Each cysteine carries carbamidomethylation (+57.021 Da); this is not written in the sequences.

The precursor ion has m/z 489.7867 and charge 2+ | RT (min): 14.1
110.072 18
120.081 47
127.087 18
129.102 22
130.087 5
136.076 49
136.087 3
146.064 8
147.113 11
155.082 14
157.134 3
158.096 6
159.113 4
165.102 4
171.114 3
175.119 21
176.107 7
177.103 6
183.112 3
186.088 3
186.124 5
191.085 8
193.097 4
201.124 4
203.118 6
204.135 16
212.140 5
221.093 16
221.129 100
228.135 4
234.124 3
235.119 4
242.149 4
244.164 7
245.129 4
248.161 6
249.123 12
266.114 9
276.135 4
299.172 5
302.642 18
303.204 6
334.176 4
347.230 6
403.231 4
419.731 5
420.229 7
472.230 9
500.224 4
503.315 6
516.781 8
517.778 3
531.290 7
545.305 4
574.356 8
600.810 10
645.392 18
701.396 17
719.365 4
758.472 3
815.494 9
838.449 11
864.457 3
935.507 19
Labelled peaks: {"147.113": "y1 +K", "248.161": "y2 +T", "347.230": "y3 +V", "503.315": "y5 +GV", "574.356": "y6 +A", "645.392": "y7 +A", "758.472": "y8 +L", "815.494": "y9 +G", "221.093": "b2 +YG", "334.176": "b3 +L", "129.102": "y1-H2O", "130.087": "y1-NH3", "193.097": "a2", "228.135": "internal-AGV", "242.149": "internal-GLA", "299.172": "internal-AAGV", "136.076": "immonium Y"}
Proposed sequence: YGLAAGVVTK, very high
Mods: none
Intensity explained: 27%
Backbone bonds with an ion: 8 of 9
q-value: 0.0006
Likely co-fragmented peptide: TFQGPPHGIQVER (3+), giving y1 175.119, b2 249.123, y3 403.231, y4 531.290, y6 701.396, y7 838.449, y8 935.507

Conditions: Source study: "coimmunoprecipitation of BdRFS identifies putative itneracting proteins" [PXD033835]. Sample species: Brachypodium distachyon. Sample details: material: leaf; health: healthy; extract: co-immunoprecipitation eluate, in-gel trypsin digest. The proteins had been digested by trypsin. Acquisition details: instrument Q Exactive HF, fragmentation HCD.